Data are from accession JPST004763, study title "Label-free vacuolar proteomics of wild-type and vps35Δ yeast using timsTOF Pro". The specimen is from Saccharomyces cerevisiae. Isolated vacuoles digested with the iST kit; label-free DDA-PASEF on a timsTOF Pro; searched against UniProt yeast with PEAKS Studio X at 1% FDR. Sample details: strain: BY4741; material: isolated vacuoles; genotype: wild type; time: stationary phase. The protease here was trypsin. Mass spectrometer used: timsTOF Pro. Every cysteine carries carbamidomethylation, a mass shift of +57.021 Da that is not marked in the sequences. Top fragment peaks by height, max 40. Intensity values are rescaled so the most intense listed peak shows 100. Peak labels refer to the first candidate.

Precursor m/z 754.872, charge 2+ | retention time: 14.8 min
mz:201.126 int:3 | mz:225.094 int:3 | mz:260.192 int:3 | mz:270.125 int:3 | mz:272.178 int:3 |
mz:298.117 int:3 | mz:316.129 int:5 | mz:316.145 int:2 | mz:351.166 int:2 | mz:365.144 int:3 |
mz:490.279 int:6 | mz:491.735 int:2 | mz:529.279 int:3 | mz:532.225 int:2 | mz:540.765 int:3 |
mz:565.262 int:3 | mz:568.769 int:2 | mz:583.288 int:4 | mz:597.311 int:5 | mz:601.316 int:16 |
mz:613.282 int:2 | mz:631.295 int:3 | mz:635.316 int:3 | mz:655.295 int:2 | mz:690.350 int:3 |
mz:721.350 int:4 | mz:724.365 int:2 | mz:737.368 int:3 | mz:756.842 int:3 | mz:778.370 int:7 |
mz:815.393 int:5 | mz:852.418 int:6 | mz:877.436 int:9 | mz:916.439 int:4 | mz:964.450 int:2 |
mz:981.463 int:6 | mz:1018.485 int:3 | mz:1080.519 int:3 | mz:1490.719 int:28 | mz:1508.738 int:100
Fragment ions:
- 1508.74: p
- 601.32: y5
- 852.42: y7
- 981.46: y8
- 316.13: b2
- 597.31: y10^2
- 721.35: y6-NH3
- 690.35: y11^2
- 298.12: b2-H2O
- 260.19: y2
- 540.77: y9^2
- 1080.52: y9
- 964.45: y8-NH3
Best match: EWLVENHPDELK (0.99)
Modified residues: none
Formula: C68H101N17O22
Calculated mass: 1507.7307 Da
Explained intensity: 58%
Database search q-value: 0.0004
From protein: Small ribosomal subunit protein bS1m (MRP51, Q02950)
Protein positions: 159-170
Protein's organism: Saccharomyces cerevisiae
Neutral mass: 1507.729 Da
Order taken from the database: N6-H7, P8-E10, L11-K12